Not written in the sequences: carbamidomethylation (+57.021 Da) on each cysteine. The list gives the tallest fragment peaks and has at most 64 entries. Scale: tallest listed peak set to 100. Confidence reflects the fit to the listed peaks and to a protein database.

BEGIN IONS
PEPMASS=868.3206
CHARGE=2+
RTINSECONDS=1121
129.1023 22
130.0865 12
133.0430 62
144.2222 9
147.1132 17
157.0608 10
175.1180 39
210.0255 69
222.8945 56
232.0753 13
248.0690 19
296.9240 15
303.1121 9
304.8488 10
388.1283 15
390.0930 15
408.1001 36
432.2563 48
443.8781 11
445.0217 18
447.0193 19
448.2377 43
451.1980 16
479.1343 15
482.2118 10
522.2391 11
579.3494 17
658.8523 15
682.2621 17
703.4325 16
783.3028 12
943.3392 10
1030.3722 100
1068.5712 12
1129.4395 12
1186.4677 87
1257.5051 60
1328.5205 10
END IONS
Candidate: CSCAAGVSCTCAGSCK [confident, 99%]
Chemical formula: C62H106N22O26S5
Monoisotopic mass: 1734.6252 Da
Share of listed intensity explained: 56%
Protein: Metallothionein-1F (MT1F, P04733)
Protein positions: 5-20
Species: Homo sapiens
Neutral mass: 1734.627 Da
Residues whose order the peaks leave open: C1-S2, G13-C15
Identified fragments:
- 129.10: y1-H2O
- 130.09: y1-NH3
- 133.04: a1
- 147.11: y1
- 232.08: int(CA)
- 248.07: b2
- 303.11: int(CAA)
- 390.09: b3-H2O
- 408.10: b3
- 451.20: y4
- 479.13: b4
- 522.24: y5
- 682.26: y6
- 783.30: y7
- 943.34: y8
- 1030.37: y9
- 1129.44: y10
- 1186.47: y11
- 1257.51: y12
- 1328.52: y13

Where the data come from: Source species: Homo sapiens. The fragmentation method was HCD.